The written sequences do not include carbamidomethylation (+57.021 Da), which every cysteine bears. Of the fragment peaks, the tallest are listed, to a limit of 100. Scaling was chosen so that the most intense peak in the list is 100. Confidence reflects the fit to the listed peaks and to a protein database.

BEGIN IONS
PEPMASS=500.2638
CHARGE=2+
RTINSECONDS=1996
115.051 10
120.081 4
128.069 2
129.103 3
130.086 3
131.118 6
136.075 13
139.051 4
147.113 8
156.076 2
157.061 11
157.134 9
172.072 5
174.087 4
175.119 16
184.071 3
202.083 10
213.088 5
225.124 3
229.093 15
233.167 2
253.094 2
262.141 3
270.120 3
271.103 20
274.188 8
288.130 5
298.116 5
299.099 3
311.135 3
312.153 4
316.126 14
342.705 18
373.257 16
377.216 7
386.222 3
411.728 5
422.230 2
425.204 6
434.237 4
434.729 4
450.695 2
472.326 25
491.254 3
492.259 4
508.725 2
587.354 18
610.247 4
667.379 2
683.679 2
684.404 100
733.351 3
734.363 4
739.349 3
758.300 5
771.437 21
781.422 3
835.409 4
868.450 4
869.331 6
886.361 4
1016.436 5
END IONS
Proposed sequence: GGNSPDVVVR
Match probability: 0.99
Lower-ranked matches: n/a
Modifications: none
Monoisotopic mass: 998.5145 Da
Error: -1.5 ppm
Matched intensity: 67%
Cleavages seen: 8 of 9
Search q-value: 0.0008
Protein match: Metalloendopeptidase (RvY_04440-1, A0A1D1UYF1)
Residues: 23-32
Protein's organism: Ramazzottius varieornatus
Stretches of unproven order: none
Ions assigned: 115.051 b(2) | 172.072 internal GN | 174.087 internal NS-CO | 175.119 y(1) | 184.071 internal NS-H2O | 202.083 internal NS | 213.088 internal PD | 229.093 b(3) | 274.188 y(2) | 288.130 a(4) | 298.116 b(4)-H2O | 299.099 b(4)-NH3 | 316.126 b(4) | 342.705 y(6)^2 | 373.257 y(3) | 377.216 y(7)-H2O^2 | 386.222 y(7)^2 | 434.237 y(8)-H2O^2 | 434.729 y(8)-NH3^2 | 472.326 y(4) | 491.254 precursor-H2O^2 | 587.354 y(5) | 610.247 b(7)-NH3 | 667.379 y(6)-NH3 | 684.404 y(6) | 771.437 y(7) | 868.450 y(8)-NH3

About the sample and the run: Organisms in this study: Ramazzottius varieornatus and Hypsibius exemplaris. The sample: material: storage cells; treatment: starved 48 h. Proteolysis was carried out with trypsin. Instrument: Orbitrap Exploris 480 (fragmentation by HCD).